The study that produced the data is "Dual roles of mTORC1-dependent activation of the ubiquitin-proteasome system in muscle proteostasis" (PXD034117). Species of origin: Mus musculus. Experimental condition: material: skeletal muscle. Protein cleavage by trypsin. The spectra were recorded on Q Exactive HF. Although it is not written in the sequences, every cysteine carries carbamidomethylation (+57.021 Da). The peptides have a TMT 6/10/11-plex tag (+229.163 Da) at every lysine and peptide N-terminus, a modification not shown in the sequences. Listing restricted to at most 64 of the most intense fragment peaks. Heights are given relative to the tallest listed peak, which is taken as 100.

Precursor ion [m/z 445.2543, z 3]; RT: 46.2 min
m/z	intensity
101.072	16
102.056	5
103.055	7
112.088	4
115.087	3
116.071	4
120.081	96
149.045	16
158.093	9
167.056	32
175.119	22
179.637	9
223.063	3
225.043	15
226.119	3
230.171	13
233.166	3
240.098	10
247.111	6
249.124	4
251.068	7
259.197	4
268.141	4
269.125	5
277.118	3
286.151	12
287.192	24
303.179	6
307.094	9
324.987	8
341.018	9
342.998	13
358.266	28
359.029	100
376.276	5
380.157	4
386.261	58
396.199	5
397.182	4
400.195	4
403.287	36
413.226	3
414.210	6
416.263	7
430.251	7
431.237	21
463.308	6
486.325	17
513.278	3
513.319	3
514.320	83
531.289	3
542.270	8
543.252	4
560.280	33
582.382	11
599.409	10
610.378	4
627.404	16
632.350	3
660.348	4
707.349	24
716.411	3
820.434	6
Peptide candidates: {"GVQLFEQQR": "high, 99%"}
Calculated monoisotopic mass: 1332.7353 Da
Precursor mass error: +4.3 ppm
Intensity explained: 59%
Cleavages seen: 8 of 8
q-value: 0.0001
Protein's organism: Mus musculus
Neutral mass: 1332.741 Da
Fragment assignments: 101.072 [Q immonium], 102.056 [E immonium], 112.088 [R-NH3 immonium], 120.081 [F immonium], 158.093 [y1-NH3], 175.119 [y1], 230.171 [tag ion], 249.124 [internal FE-CO], 259.197 [a1], 277.118 [internal FE], 286.151 [y2-NH3], 287.192 [b1], 303.179 [y2], 358.266 [a2], 386.261 [b2], 413.226 [y3-H2O], 414.210 [y3-NH3], 431.237 [y3], 486.325 [a3], 514.320 [b3], 542.270 [y4-H2O], 543.252 [y4-NH3], 560.280 [y4], 599.409 [a4], 610.378 [b4-NH3], 627.404 [b4], 707.349 [y5], 820.434 [y6]